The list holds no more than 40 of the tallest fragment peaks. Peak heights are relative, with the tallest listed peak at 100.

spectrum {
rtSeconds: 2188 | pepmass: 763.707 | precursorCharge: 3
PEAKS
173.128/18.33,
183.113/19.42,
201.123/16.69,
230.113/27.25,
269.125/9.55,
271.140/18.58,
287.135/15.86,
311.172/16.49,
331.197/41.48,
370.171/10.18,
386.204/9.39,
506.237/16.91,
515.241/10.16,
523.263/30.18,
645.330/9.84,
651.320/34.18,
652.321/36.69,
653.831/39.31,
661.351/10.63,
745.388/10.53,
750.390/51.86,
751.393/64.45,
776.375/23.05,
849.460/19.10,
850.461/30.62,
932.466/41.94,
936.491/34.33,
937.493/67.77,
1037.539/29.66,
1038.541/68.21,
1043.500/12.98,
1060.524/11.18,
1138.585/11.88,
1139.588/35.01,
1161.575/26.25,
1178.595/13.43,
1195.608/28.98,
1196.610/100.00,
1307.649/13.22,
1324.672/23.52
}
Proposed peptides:
#1 [+57.0215]-VNWKADGNSVTQGVDTTQPSK, probability 35%
Precursor neutral mass: 2288.099 Da
Peaks accounted for: 932.466 y9, 331.197 y3, 1161.575 y11, 776.375 y7, 271.140 b2, 506.237 b9-18^2+, 1043.500 y10-17, 1060.524 y10, 661.351 y6, 515.241 b9^2+

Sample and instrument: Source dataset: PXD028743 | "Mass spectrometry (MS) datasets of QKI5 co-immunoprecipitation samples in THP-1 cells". This one is from Homo sapiens. The sample: strain: THP-1; material: nuclear lysate; treatment: IgG control immunoprecipitation. Enzyme used for proteolysis: trypsin. Data were collected with HCD fragmentation on Q Exactive.